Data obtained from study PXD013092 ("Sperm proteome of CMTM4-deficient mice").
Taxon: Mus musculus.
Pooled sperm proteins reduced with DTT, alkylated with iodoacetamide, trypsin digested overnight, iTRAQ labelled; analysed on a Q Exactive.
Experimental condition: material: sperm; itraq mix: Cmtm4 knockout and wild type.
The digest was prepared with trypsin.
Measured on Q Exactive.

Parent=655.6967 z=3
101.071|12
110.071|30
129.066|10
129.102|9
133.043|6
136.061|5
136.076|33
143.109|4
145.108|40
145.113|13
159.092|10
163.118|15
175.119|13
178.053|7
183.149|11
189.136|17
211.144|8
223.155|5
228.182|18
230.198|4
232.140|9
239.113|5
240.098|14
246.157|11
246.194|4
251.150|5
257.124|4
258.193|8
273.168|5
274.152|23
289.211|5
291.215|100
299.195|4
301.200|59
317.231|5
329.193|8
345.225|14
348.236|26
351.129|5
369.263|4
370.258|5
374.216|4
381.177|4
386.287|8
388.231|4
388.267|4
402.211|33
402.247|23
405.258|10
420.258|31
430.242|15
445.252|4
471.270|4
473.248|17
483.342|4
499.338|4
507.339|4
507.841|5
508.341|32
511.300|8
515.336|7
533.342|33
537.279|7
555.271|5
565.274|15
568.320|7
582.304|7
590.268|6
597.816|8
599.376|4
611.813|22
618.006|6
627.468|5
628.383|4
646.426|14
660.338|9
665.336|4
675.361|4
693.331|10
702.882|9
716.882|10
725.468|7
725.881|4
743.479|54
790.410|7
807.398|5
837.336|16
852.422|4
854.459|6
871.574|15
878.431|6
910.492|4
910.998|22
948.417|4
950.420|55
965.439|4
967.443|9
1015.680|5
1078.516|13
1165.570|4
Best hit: LK(+144.10)EC(+57.02)C(+57.02)DK(+144.10)PLLEK(+144.10)
Estimated probability: 99%
Lower-ranked matches: -
Mods: an iTRAQ 4-plex tag on K2, carbamidomethylation on C4, carbamidomethylation on C5, an iTRAQ 4-plex tag on K7 and an iTRAQ 4-plex tag on K12
Share of listed intensity explained: 39%
Backbone bonds with an ion: 10 of 11
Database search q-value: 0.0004
Measured neutral mass: 1964.068 Da
Residues the ladder does not order: C5-D6
Identified fragments: y1 at 291.215 | b6 at 950.420 | y5 at 743.479 | cleaved tag at 145.108 | y3 at 533.342 | y6++ at 508.341 | y2 at 420.258 | y2-H2O at 402.247 | b7++ at 611.813 | y4 at 646.426 | b9++ at 716.882 | b8++ at 660.338 | b2 at 386.287 | b3 at 515.336 | y10++ at 790.410 | y5-H2O at 725.468 | immonium C(cam) at 133.043 | y11+++ at 618.006 | y6 at 1015.680 | b4 at 675.361 | y9++ at 725.881 | internal K(+144.10)PL at 483.342 | b2-NH3 at 369.263 | y6-H2O++ at 499.338